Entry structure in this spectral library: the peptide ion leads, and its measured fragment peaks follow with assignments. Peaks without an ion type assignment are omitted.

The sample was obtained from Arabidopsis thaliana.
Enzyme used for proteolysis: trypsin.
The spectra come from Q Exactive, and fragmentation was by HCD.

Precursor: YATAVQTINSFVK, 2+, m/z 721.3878
120.081 ... 253 <imm F>, 129.102 ... 224 <y_1-H2O>, 130.086 ... 133 <y_1-NH3>
136.076 ... 999 <imm Y>, 145.097 ... 88 <internal-AT-CO>, 147.113 ... 291 <y_1>
155.081 ... 118 <internal-AT-H2O>, 173.092 ... 318 <internal-AT>, 207.112 ... 519 <a_2>
215.139 ... 71 <internal-TI>, 228.134 ... 139 <internal-VQ>, 235.107 ... 612 <b_2>
246.181 ... 91 <y_2>, 318.144 ... 357 <b_3-H2O>, 325.186 ... 76 <internal-QTI-H2O>
336.155 ... 381 <b_3>, 343.198 ... 107 <internal-QTI>, 389.182 ... 411 <b_4-H2O>
407.191 ... 172 <b_4>, 460.252 ... 77 <y_8-NH3(2+)>, 480.281 ... 160 <y_4>
488.250 ... 112 <b_5-H2O>, 594.323 ... 263 <y_5>, 707.410 ... 210 <y_6>
808.455 ... 627 <y_7>, 918.504 ... 146 <y_8-H2O>, 919.489 ... 369 <y_8-NH3>
936.513 ... 927 <y_8>, 1035.583 ... 527 <y_9>, 1106.622 ... 276 <y_10>
1207.664 ... 259 <y_11>
ID confidence: near certain

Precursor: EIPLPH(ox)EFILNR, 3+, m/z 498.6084
120.081 ... 186 <imm F>, 175.119 ... 148 <y_1>, 183.149 ... 468 <internal-IP-CO>
211.143 ... 186 <internal-IP>, 215.138 ... 999 <a_2>, 225.123 ... 142 <b_2-H2O>
243.133 ... 150 <b_2>, 251.113 ... 119 <internal-PH(ox)>, 272.135 ... 48 <y_2-NH3>
289.161 ... 102 <y_2>, 322.176 ... 40 <b_3-H2O>, 340.186 ... 44 <b_3>
385.216 ... 49 <y_3-NH3>, 402.245 ... 444 <y_3>, 461.249 ... 69 <internal-PLPH(ox)>
472.750 ... 280 <y_7(2+)>, 490.251 ... 83 <b_8(2+)>, 512.269 ... 44 <y_8-H2O(2+)>
515.329 ... 232 <y_4>, 521.278 ... 208 <y_8(2+)>, 577.820 ... 47 <y_9(2+)>
662.397 ... 122 <y_5>, 791.439 ... 224 <y_6>, 944.492 ... 92 <y_7>
1041.541 ... 198 <y_8>
ID confidence: very likely

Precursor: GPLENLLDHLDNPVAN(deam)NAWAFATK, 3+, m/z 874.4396
120.081 ... 204 <imm F>, 127.086 ... 207 <a_2>, 129.102 ... 69 <y_1-H2O>
147.113 ... 75 <y_1>, 155.081 ... 413 <b_2>, 159.092 ... 88 <imm W>
169.133 ... 401 <internal-PV-CO>, 197.129 ... 198 <internal-PV>, 230.077 ... 67 <internal-DN>
240.172 ... 87 <a_3>, 248.161 ... 123 <y_2>, 268.165 ... 282 <b_3>
301.116 ... 87 <internal-AN(deam)N>, 301.187 ... 69 <y_3-H2O>, 319.198 ... 85 <y_3>
340.188 ... 56 <internal-PLE>, 397.210 ... 132 <b_4>, 466.268 ... 171 <y_4>
537.306 ... 211 <y_5>, 607.308 ... 86 <b_6-NH3>, 609.316 ... 92 <b_11(2+)>
645.833 ... 123 <y_12(2+)>, 657.828 ... 117 <b_12-NH3(2+)>, 666.332 ... 169 <b_12(2+)>
706.345 ... 133 <y_6-NH3>, 714.858 ... 183 <b_13(2+)>, 720.391 ... 58 <b_7-NH3>
723.377 ... 160 <y_6>, 764.395 ... 55 <b_14(2+)>, 794.424 ... 123 <y_7>
908.467 ... 243 <y_8>, 989.497 ... 82 <b_9>, 990.484 ... 56 <y_18-H2O(2+)>
1005.492 ... 53 <y_9-H2O>, 1023.487 ... 525 <y_9>, 1076.523 ... 103 <y_10-H2O>
1094.525 ... 999 <y_10>, 1102.588 ... 72 <b_10>, 1193.593 ... 110 <y_11>
1217.606 ... 151 <b_11>, 1290.641 ... 169 <y_12>, 1313.651 ... 50 <b_12-H2O>
1314.636 ... 193 <b_12-NH3>, 1331.656 ... 443 <b_12>, 1404.678 ... 53 <y_13>
ID confidence: very likely

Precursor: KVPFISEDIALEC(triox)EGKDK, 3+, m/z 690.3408
120.081 ... 190 <imm F>, 129.102 ... 999 <y_1-H2O>, 147.112 ... 120 <y_1>
157.133 ... 154 <internal-IA-CO>, 185.128 ... 126 <internal-IA>, 186.123 ... 109 <internal-GK>
201.123 ... 97 <internal-IS>, 215.139 ... 100 <internal-LE-CO>, 217.133 ... 135 <internal-PF-CO>
228.170 ... 187 <b_2>, 243.133 ... 110 <internal-LE>, 245.129 ... 216 <internal-PF>
261.159 ... 74 <internal-FI>, 262.139 ... 376 <y_2>, 301.150 ... 73 <internal-GKD>
315.166 ... 74 <internal-EGK>, 332.108 ... 136 <internal-SED>, 358.211 ... 232 <internal-PFI>
390.233 ... 81 <y_3>, 445.191 ... 75 <internal-ISED>, 447.256 ... 682 <y_4>
520.732 ... 76 <y_9(2+)>, 558.291 ... 96 <y_5-H2O>, 576.296 ... 204 <y_5>
585.375 ... 119 <b_5>, 727.290 ... 686 <y_6>, 838.317 ... 244 <y_7-H2O>
856.331 ... 519 <y_7>, 916.475 ... 730 <b_8>, 969.414 ... 520 <y_8>
1029.560 ... 259 <b_9>, 1040.456 ... 546 <y_9>, 1100.598 ... 367 <b_10>
1153.526 ... 97 <y_10>
ID confidence: very likely

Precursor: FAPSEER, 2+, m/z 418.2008
120.081 ... 789 <imm F>, 157.096 ... 73 <internal-PS-CO>, 158.093 ... 42 <y_1-NH3>
175.119 ... 429 <y_1>, 185.091 ... 53 <internal-PS>, 191.117 ... 532 <a_2>
219.113 ... 143 <b_2>, 304.161 ... 205 <y_2>, 309.147 ... 999 <y_5(2+)>
433.204 ... 113 <y_3>, 520.235 ... 566 <y_4>, 599.276 ... 44 <y_5-H2O>
617.287 ... 967 <y_5>, 688.320 ... 83 <y_6>
ID confidence: near certain